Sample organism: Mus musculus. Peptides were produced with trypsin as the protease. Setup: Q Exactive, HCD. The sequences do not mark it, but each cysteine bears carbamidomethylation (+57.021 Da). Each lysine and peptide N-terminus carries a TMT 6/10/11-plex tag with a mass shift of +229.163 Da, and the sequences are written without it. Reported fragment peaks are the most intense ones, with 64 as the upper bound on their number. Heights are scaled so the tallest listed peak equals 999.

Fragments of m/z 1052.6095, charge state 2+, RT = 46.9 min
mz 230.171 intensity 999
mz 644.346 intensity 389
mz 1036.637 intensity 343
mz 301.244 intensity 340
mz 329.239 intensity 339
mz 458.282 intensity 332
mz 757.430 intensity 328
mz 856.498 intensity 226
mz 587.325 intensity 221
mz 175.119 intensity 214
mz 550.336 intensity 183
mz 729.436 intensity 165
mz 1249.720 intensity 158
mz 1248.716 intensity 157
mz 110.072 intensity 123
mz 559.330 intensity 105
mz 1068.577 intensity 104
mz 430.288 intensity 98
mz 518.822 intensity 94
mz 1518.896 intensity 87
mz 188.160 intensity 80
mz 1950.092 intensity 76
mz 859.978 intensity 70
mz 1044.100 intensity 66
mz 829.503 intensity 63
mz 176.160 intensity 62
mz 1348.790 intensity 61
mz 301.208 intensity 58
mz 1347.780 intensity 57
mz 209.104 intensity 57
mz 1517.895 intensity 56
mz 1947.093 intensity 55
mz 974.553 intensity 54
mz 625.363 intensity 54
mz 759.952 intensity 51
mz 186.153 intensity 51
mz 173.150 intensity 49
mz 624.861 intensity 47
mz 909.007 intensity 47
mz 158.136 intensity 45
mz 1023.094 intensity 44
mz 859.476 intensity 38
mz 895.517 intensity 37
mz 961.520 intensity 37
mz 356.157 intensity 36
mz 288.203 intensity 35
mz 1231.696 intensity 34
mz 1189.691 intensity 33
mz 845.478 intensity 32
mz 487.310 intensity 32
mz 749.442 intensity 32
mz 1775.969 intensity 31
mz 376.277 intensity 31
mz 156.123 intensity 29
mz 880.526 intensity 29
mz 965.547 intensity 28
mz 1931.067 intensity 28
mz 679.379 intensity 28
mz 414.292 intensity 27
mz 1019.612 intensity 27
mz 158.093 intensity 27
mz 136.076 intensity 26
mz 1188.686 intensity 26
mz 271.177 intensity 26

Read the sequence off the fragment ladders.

The precursor at m/z 1052.6095 with charge 2+ has a neutral mass of 2103.204 Da.

From the C-terminus, the y series, with water plus one proton (19.018) as its origin:
y1 175.119: +156.101 = R
y2 288.203: +113.084 = L/I
y4 550.336: +262.133 = a gap consistent with V + Y
y5 679.379: +129.043 = E
y6 1036.637: +357.258 = K(+229.16)
y8 1248.716: +212.079 = a gap consistent with D + P
y9 1347.780: +99.064 = V
y11 1517.895: +170.115 = a gap consistent with A + V, or G + L/I
y13 1775.969: +258.074 = tentatively E + E
Beyond the last y ion, up to the whole peptide (MH+): 328.24 = V with the terminal +229.16

b series, read from the N-terminus, beginning at a proton (1.007):
b1 329.239: +328.232 = V with the terminal +229.16
b2 458.282: +129.043 = E
b3 587.325: +129.043 = E
b4 644.346: +57.021 = G
b5 757.430: +113.084 = L/I
b6 856.498: +99.068 = V
b8 1068.577: +212.079 = a gap consistent with D + P

These steps get as far as VEEGLV[gap 212.079]KE[gap 262.133]LR, leaving the gaps open. Each L may be isoleucine.

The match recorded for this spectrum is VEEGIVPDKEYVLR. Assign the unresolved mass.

- PD: calculated 212.080, observed 212.079
- YV: calculated 262.132, observed 262.133
Whole peptide: calculated 2103.198 Da, measured 2103.204.

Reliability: firm, 99%
Peak identities:
136.08: Y immonium
158.09: y1-NH3
175.12: y1
230.17: cleaved tag
271.18: y2-NH3
288.20: y2
301.24: a1
329.24: b1
430.29: a2
458.28: b2
487.31: KE internal
550.34: y4
559.33: a3
587.33: b3
624.86: y8++
625.36: y8++ isotope
644.35: b4
679.38: y5
729.44: a5
749.44: KEYV internal
757.43: b5
856.50: b6
859.48: b11++
859.98: b11++ isotope
909.01: b12++
961.52: PDKEYV internal
965.55: b13++
1019.61: y6-NH3
1036.64: y6
1044.10: parent-NH3++
1068.58: b8
1231.70: y8-NH3
1248.72: y8
1249.72: y8 isotope
1347.78: y9
1348.79: y9 isotope
1517.90: y11
1518.90: y11 isotope
1775.97: y13